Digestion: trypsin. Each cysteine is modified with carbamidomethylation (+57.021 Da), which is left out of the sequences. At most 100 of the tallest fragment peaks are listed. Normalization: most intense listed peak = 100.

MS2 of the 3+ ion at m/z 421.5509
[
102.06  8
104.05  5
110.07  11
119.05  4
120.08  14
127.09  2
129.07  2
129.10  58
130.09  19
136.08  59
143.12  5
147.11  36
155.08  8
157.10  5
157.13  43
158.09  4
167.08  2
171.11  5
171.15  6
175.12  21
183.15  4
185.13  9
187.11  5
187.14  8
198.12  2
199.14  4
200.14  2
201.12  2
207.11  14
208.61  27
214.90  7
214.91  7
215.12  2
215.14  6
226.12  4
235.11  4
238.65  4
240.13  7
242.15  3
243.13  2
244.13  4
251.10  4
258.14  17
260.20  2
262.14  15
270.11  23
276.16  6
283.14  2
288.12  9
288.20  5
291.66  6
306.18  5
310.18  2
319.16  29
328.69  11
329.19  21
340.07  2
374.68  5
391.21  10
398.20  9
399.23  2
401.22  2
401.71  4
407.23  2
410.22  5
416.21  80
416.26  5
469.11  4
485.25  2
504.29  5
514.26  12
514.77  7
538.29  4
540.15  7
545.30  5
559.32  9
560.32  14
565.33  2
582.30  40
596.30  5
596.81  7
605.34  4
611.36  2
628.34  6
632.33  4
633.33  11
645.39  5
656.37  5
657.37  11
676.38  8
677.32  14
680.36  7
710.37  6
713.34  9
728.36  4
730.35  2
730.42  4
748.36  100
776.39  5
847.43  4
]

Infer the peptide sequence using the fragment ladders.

The precursor, m/z 421.5509 with charge state 3+, has neutral mass 1261.631 Da.

y-ion series, C-terminus onward, starting at 19.018 (water plus a proton):
y1 147.11: +128.09 = K
y2 262.14: +115.03 = D
y3 319.16: +57.02 = G
y4 416.21: +97.05 = P
Last y ion to MH+: 846.43 = a gap of unknown composition

b ions in order from the N-terminus, measured from a proton (1.007):
b2 235.11: +234.10 = a gap that could be A + Y, or F + S, or H + P
b3 391.21: +156.10 = R
b4 504.29: +113.08 = L/I
b5 633.33: +129.04 = E
b6 748.36: +115.03 = D
b7 847.43: +99.07 = V

Reading, N- to C-terminus: [gap 234.10]RLEDVPGDK (unresolved stretches are given as masses). L = Leu or Ile.

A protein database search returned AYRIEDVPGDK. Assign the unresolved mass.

- AY: calculated 234.100, observed 234.10
Its calculated mass is 1261.630 Da, and the precursor gives 1261.631.

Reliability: confident, 99%
Fragment annotation: 147.11 -> y1, 262.14 -> y2, 319.16 -> y3, 416.21 -> y4, 208.61 -> y4++, 258.14 -> y5++, 514.77 -> y9++, 596.30 -> y10++, 235.11 -> b2, 391.21 -> b3, 504.29 -> b4, 633.33 -> b5, 748.36 -> b6, 374.68 -> b6++, 847.43 -> b7, 129.10 -> y1-H2O, 130.09 -> y1-NH3, 244.13 -> y2-H2O, 398.20 -> y4-H2O, 730.35 -> b6-H2O, 207.11 -> a2, 605.34 -> a5, 127.09 -> internal-PG-CO, 155.08 -> internal-PG, 215.14 -> internal-IE-CO, 243.13 -> internal-IE, 270.11 -> internal-PGD, 399.23 -> internal-RIE, 514.26 -> internal-RIED, 102.06 -> E immonium, 136.08 -> Y immonium, 596.81 -> y10++ isotope